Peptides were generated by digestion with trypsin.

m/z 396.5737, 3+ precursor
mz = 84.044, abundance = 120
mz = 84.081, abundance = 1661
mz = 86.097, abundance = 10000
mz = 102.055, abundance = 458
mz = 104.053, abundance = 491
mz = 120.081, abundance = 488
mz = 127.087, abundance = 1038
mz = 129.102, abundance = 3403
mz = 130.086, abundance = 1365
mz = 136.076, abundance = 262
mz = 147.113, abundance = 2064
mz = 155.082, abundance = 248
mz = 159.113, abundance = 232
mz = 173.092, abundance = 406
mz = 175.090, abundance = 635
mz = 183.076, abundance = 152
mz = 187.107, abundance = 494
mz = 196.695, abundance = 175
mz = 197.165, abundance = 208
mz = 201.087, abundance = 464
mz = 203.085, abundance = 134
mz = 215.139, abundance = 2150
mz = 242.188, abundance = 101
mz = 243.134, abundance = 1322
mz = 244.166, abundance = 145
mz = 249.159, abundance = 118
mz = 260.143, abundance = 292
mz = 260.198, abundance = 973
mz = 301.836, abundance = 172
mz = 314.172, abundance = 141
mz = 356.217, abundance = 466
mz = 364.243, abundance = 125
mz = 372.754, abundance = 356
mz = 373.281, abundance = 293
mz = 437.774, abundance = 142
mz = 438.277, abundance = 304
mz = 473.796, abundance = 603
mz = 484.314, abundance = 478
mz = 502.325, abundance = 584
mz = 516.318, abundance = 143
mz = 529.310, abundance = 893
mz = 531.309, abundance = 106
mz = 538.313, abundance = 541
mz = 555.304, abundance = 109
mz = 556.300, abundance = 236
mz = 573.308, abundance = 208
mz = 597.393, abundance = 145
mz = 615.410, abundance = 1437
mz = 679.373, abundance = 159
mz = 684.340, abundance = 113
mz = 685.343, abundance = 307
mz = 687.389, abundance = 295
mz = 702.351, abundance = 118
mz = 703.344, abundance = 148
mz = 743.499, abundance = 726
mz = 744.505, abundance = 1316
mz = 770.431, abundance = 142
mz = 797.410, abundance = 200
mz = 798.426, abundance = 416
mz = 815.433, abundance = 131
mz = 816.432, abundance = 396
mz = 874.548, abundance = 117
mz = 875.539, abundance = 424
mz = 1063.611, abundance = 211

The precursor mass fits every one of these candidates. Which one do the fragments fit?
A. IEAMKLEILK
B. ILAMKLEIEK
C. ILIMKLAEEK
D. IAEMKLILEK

Answer: A
Series b and y, matched ions: 12 for A, 1 for B, 1 for C and 8 for D.

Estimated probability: 99%
Marked peaks:
86.097  imm L/I
129.102  y(1)-H2O
215.139  a(2)
147.113  y(1)
84.081  imm K-NH3
615.410  y(5)
130.086  y(1)-NH3
243.134  b(2)
260.198  y(2)
743.499  y(6)
175.090  internal AM-CO
502.325  y(4)
104.053  imm M
484.314  y(4)-H2O
356.217  internal LEI
201.087  internal EA
102.055  imm E
173.092  internal EA-CO
373.281  y(3)
260.143  internal MK
573.308  b(5)
183.076  internal EA-H2O
597.393  y(5)-H2O
437.774  y(7)(2+)
314.172  b(3)
203.085  internal AM
815.433  b(7)
84.044  imm E-H2O
874.548  y(7)
242.188  y(2)-H2O